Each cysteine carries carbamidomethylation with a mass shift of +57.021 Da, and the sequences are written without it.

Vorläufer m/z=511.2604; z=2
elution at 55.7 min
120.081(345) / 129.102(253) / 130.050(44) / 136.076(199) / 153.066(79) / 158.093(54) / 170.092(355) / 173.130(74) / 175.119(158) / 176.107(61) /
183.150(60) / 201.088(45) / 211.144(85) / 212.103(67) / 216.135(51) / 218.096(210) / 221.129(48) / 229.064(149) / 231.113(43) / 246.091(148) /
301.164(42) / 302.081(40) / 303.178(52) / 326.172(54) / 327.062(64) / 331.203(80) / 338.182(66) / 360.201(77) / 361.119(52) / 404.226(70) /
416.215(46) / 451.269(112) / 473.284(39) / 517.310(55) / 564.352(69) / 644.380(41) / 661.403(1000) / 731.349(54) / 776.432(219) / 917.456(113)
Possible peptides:
  NMDPLIYR (secure)
Modifications: none; Formula: C45H72N12O13S; Precursor mass error: -0.0 ppm; Explained intensity: 57%; Bonds covered: 6 of 7; Observed mass: 1020.506 Da; Order taken from the database: N1-M2
Peak labels: imm(Y) = 136.08; y1-NH3 = 158.09; y1 = 175.12; internal PL-CO = 183.15; internal PL = 211.14; a2 = 218.10; b2-NH3 = 229.06; b2 = 246.09; internal DPL = 326.17; y5++ = 331.20; y2 = 338.18; b3 = 361.12; y3 = 451.27; y4 = 564.35; y5-NH3 = 644.38; y5 = 661.40; y6 = 776.43

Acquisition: Proteins were proteolysed with trypsin. Tandem mass spectra were obtained on Q Exactive HF.